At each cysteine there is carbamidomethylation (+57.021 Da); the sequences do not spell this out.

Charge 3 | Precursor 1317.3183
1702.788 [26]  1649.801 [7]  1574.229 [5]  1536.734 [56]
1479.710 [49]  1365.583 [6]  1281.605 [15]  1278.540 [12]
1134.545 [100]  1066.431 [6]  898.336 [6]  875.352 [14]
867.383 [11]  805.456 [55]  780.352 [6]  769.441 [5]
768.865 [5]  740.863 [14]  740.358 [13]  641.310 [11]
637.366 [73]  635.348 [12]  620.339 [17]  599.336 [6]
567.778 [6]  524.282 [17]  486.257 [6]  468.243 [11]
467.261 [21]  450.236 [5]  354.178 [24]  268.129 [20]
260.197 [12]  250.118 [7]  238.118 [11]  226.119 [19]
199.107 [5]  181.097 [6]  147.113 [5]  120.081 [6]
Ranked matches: {"GLPQQLPAPPDEDDSAAPSTLSLLGPTFPGLSSCSADLK": "very likely"}
Calculated mass: 3948.9303 Da
Precursor error: +0.7 ppm
Intensity explained: 84%
Bond coverage: 12 of 38
From protein: Androgen receptor (AR, P10275)
Residues: 144-182
Protein's organism: Homo sapiens
Observed mass: 3948.933 Da
Stretches of unproven order: G1-Q5, P7-A8, P9-A17, P18-L24, P26-T27, P29-L31, S33-D37
Ion assignments:
147.113 y1
260.197 y2
780.352 y7
867.383 y8
1134.545 y11
567.778 y11 2+
1281.605 y12
641.310 y12 2+
1479.710 y14
740.358 y14 2+
1536.734 y15
768.865 y15 2+
524.282 b5
637.366 b6
805.456 b8
1702.788 b17
620.339 b6-NH3
181.097 internal PT-H2O
199.107 internal PT
226.119 internal PQ
354.178 internal PQQ
467.261 internal LPQQ
486.257 internal PSTLS
599.336 internal PSTLSL
635.348 internal PQQLPA
120.081 Imm-F
740.863 y14 2+ 13C

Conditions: Organism(s): Homo sapiens. Sample conditions: method: Q Exactive. Peptides were produced with trypsin as the protease. Method used for fragmentation: HCD.